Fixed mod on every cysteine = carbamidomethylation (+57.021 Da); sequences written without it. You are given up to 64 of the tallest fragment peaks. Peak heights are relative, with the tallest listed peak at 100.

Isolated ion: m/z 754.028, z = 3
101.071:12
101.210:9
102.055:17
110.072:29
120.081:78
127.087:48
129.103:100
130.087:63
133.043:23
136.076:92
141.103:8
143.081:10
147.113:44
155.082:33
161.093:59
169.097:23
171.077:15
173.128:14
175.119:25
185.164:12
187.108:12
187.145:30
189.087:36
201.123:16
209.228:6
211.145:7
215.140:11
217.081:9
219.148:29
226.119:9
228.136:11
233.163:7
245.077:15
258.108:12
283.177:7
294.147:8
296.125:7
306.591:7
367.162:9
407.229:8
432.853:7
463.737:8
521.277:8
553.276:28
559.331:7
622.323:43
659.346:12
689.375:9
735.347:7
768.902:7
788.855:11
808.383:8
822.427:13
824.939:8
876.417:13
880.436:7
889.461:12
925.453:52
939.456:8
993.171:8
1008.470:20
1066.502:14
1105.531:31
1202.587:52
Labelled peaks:
Imm-E	102.055
Imm-F	120.081
y1-H2O	129.103
y1-NH3	130.087
y1	147.113
a2	161.093
b2-H2O	171.077
b2	189.087
b3-H2O	258.108
y2	294.147
y3	407.229
y4	521.277
y5	622.323
y7	822.427
y9	1066.502
Sequence: TSSGDFDKTVGVDETVTNLM(ox)K
Est. probability: 90%
Modified residues: oxidation on M20
Molecular formula: C94H154N24O38S
Calculated monoisotopic mass: 2259.0577 Da
Share of listed intensity explained: 38%
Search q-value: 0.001
From protein: protein disulfide-isomerase (Tb07.27M11.560, Q57WS0)
Position in protein: 271-291
Organism: Trypanosoma brucei

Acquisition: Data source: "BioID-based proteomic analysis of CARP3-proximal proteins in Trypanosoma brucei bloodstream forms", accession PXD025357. The specimen is from Trypanosoma brucei. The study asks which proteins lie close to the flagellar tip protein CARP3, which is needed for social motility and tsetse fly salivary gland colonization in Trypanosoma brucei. Sample details: material: cells; time: bloodstream form. Peptides were produced with trypsin as the protease. Source instrument: Q Exactive. Peaks come from MaxQuant's processed lists, in which most multiply charged fragments are given as 1+.